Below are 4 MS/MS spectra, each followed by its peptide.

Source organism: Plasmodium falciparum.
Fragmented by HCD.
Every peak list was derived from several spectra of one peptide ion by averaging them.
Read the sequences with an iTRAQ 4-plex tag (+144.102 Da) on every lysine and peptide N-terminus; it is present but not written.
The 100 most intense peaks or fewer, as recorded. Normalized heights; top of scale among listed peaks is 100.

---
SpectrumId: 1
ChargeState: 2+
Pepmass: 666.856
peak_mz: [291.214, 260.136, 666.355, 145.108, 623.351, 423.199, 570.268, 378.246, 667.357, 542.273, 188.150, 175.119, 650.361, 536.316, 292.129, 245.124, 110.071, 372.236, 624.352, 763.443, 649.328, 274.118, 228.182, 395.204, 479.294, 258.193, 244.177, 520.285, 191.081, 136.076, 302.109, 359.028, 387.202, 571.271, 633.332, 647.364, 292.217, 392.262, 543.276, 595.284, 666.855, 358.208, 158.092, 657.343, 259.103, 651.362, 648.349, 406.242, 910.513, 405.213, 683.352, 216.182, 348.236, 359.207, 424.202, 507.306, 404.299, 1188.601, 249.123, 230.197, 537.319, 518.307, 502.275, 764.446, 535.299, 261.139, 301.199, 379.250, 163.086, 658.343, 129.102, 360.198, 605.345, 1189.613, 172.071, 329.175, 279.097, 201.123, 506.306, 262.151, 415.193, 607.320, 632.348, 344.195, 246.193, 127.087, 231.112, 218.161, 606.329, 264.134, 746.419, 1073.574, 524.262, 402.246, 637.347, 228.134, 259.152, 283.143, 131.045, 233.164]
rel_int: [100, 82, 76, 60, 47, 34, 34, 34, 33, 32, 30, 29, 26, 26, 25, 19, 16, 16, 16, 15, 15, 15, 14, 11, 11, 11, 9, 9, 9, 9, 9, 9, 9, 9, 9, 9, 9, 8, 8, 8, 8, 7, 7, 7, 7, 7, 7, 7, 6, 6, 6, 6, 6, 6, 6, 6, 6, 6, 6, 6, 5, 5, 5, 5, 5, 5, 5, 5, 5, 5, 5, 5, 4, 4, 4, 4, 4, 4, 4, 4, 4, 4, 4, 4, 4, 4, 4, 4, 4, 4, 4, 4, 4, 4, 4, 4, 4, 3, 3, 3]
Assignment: DYFLNGTSK, probability 0.99
Peak identities:
136.076,imm(Y)
145.108,cleaved tag
172.071,internal NG
228.134,internal LN
260.136,b(1)
261.139,b(1) M+1
291.214,y(1)
292.217,y(1) M+1
378.246,y(2)
379.250,y(2) M+1
395.204,a(2)
423.199,b(2)
424.202,b(2) M+1
479.294,y(3)
518.307,y(4)-H2O
536.316,y(4)
537.319,y(4) M+1
542.273,a(3)
543.276,a(3) M+1
570.268,b(3)
571.271,b(3) M+1
632.348,y(5)-H2O
633.332,y(5)-NH3
650.361,y(5)
651.362,y(5) M+1
666.855,precursor(2+)
683.352,b(4)
746.419,y(6)-NH3
763.443,y(6)
764.446,y(6) M+1
910.513,y(7)
1073.574,y(8)

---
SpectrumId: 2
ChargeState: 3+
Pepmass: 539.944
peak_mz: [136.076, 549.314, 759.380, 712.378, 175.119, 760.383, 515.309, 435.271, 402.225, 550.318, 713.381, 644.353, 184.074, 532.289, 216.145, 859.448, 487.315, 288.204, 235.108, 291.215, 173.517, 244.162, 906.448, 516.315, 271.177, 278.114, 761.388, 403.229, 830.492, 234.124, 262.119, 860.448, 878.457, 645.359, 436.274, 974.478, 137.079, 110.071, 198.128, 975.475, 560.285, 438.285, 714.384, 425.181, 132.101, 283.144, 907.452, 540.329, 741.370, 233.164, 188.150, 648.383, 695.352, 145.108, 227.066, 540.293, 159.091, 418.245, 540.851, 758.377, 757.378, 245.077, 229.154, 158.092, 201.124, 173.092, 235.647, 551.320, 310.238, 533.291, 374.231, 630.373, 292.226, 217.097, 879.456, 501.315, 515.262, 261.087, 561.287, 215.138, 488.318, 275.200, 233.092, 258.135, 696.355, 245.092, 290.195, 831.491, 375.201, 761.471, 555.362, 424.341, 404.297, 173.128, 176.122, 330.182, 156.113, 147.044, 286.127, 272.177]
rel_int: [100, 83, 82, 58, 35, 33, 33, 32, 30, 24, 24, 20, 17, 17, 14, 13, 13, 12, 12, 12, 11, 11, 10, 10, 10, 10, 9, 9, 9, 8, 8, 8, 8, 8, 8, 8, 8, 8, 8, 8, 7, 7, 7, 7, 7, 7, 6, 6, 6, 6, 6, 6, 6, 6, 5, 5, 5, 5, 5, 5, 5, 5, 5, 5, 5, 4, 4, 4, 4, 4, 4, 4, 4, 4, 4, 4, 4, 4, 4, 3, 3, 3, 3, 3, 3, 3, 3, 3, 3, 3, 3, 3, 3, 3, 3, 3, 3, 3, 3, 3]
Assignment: AWLEDFYNFIR, probability 0.99
Peak identities:
136.076,imm(Y)
137.079,imm(Y) M+1
145.108,cleaved tag
158.092,y(1)-NH3
159.091,imm(W)
175.119,y(1)
176.122,y(1) M+1
188.150,a(1)
216.145,b(1)
227.066,internal ED-H2O
234.124,internal NF-CO
245.077,internal ED
262.119,internal NF
271.177,y(2)-NH3
272.177,y(2)-NH3 M+1
278.114,internal YN
288.204,y(2)
374.231,a(2)
375.201,internal NFI
402.225,b(2)
403.229,b(2) M+1
418.245,y(3)-NH3
425.181,internal FYN
435.271,y(3)
436.274,y(3) M+1
487.315,a(3)
488.318,a(3) M+1
515.309,b(3)
516.315,b(3) M+1
532.289,y(4)-NH3
533.291,y(4)-NH3 M+1
549.314,y(4)
550.318,y(4) M+1
551.320,y(4) M+2
644.353,b(4)
645.359,b(4) M+1
695.352,y(5)-NH3
696.355,y(5)-NH3 M+1
712.378,y(5)
713.381,y(5) M+1
714.384,y(5) M+2
741.370,b(5)-H2O
759.380,b(5)
760.383,b(5) M+1
761.388,b(5) M+2
859.448,y(6)
860.448,y(6) M+1
878.457,a(6)
879.456,a(6) M+1
906.448,b(6)
907.452,b(6) M+1
974.478,y(7)
975.475,y(7) M+1

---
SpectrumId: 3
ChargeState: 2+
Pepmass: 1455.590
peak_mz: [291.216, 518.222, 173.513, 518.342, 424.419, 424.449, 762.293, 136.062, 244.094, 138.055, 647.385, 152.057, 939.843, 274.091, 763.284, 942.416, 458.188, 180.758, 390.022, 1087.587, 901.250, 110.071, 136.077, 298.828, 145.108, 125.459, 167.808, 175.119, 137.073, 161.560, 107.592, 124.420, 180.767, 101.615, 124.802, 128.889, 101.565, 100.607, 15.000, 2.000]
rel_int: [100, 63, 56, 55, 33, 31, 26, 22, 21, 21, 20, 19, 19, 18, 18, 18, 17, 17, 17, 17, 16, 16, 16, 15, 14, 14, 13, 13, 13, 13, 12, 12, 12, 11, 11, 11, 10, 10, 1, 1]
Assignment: EEDDEYQDNDYNDDMNNENIK, probability 0.90
Peak identities:
136.077,imm(Y)
145.108,cleaved tag
291.216,y(1)
518.222,b(3)
518.342,y(3)
647.385,y(4)
762.293,b(5)
763.284,b(5) M+1

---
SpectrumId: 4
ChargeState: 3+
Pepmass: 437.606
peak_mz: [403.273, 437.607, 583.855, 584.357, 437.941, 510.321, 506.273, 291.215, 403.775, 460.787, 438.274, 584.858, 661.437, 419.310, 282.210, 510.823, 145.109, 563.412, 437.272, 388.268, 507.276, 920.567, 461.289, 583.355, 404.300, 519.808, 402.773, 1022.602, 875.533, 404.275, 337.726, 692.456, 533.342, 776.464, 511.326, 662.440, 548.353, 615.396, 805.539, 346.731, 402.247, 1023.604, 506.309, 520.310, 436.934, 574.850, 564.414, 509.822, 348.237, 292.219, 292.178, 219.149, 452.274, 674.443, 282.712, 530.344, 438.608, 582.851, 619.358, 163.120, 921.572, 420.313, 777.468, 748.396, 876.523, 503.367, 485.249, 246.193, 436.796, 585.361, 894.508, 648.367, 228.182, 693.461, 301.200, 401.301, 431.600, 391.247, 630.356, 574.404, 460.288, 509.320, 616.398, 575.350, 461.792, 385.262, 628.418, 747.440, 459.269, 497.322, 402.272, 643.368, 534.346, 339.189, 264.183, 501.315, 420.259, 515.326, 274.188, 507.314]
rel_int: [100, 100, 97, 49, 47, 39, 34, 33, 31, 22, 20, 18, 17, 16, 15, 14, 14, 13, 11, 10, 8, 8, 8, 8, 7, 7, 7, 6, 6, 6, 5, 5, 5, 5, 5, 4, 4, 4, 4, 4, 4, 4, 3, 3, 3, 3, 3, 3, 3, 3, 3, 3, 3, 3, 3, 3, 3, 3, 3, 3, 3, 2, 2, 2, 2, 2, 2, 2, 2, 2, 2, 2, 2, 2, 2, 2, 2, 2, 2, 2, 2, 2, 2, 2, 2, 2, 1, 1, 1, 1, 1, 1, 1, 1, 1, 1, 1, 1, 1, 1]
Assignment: FVDLEKK, probability 0.99
Peak identities:
145.109,cleaved tag
264.183,a(1)
274.188,y(1)-NH3
282.210,y(2)(2+)
282.712,y(2)(2+) M+1
291.215,y(1)
292.178,b(1)
292.219,y(1) M+1
337.726,y(3)-H2O(2+)
346.731,y(3)(2+)
391.247,b(2)
402.247,internal EK
403.273,y(4)(2+)
403.775,y(4)(2+) M+1
404.275,y(4)(2+) M+2
431.600,precursor-H2O(3+)
437.607,precursor(3+)
437.941,precursor(3+) M+1
438.274,precursor(3+) M+2
438.608,precursor(3+) M+3
452.274,y(5)-NH3(2+)
460.787,y(5)(2+)
461.289,y(5)(2+) M+1
461.792,y(5)(2+) M+2
497.322,internal LEK-H2O
501.315,y(6)-H2O(2+)
506.273,b(3)
507.276,b(3) M+1
510.321,y(6)(2+)
510.823,y(6)(2+) M+1
511.326,y(6)(2+) M+2
515.326,internal LEK
563.412,y(2)
564.414,y(2) M+1
619.358,b(4)
630.356,internal DLEK
674.443,y(3)-H2O
692.456,y(3)
693.461,y(3) M+1
748.396,b(5)
805.539,y(4)
920.567,y(5)
921.572,y(5) M+1